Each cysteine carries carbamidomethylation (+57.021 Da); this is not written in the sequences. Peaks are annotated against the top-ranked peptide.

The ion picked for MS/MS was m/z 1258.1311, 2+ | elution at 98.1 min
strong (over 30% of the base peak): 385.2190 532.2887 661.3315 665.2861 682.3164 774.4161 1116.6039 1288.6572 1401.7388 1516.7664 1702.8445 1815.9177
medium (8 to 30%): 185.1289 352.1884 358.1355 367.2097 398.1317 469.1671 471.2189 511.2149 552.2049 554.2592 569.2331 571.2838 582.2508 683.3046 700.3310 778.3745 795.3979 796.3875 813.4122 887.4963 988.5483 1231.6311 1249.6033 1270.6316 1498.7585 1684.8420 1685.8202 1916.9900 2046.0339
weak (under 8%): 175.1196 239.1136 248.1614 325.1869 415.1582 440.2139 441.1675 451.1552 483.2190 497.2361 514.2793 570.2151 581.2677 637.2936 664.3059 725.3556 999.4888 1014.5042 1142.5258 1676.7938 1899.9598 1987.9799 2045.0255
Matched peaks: b2 = 185.13, internal-HT = 239.11, y2 = 248.16, internal-AGND = 358.14, y3-H2O = 367.21, y3 = 385.22, b5 = 471.22, b6-NH3 = 511.21, y4-H2O = 514.28, y4 = 532.29, b7-H2O = 581.27, b7-NH3 = 582.25, y5 = 661.33, b8-H2O = 682.32, b8-NH3 = 683.30, b8 = 700.33, y6 = 774.42, b9-H2O = 795.40, b9-NH3 = 796.39, b9 = 813.41, y7 = 887.50, y8 = 988.55, b10 = 999.49, y19-NH3^2 = 1014.50, y10 = 1116.60, y11 = 1231.63, precursor-NH3^2 = 1249.60, y12-H2O = 1270.63, y12 = 1288.66, y13 = 1401.74, y14-H2O = 1498.76, y14 = 1516.77, y15-H2O = 1684.84, y15-NH3 = 1685.82, y15 = 1702.84, y16 = 1815.92, y17-NH3 = 1899.96, y17 = 1916.99, y19 = 2045.03, y19+i = 2046.03
Assignment: IAGNDGATLWDLGDGATLLEFHTK
Match confidence: 99%
Other candidates: nothing close
Mods: none
Formula: C112H171N29O37
Theoretical neutral mass: 2514.2391 Da
Precursor error: +3.4 ppm
Cleavages seen: 17 of 23
Protein match: 3-hydroxyacyl-CoA dehydrogenase (MXAN_5136, Q1D233)
Precursor neutral mass: 2514.248 Da

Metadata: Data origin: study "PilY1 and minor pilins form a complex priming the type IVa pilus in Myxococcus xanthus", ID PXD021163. Derived from Myxococcus xanthus DK 1622. Cells lysed in 2% SLS at 95 °C, reduced (TCEP), alkylated (iodoacetamide), acetone precipitated, trypsin digested, C18 desalted; nanoLC C18 120 min gradient on Q Exactive Plus, data-dependent MS/MS, label-free quantification (iBAQ). Experimental condition: strain: DK1622 derivative. Digested with trypsin.